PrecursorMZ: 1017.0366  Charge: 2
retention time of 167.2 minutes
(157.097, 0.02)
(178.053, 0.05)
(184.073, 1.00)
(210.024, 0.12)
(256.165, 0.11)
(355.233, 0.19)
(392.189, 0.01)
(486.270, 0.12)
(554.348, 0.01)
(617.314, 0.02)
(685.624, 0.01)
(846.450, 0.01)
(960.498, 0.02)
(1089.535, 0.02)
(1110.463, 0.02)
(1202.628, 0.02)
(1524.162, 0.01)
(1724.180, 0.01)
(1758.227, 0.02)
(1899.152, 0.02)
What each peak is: 157.097 = b1; 256.165 = b2; 355.233 = b3; 486.270 = b4; 617.314 = b5; 846.450 = y7; 960.498 = y8; 1089.535 = y9; 1202.628 = y10
Match: (+43.01)-IVVMMITLENEVTELQK (confidence 90%)
Modifications: carbamylation on the N-terminus
Precursor mass error: +0.1 ppm
Bonds covered: 9 of 16
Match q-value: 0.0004
Order not fixed by the main ion series: I6-T7, E11-K17

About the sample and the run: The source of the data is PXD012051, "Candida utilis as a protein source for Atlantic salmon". Organism of origin: Salmo salar. Experimental condition: material: blood plasma. The digesting enzyme was trypsin. Acquisition instrument: Q Exactive.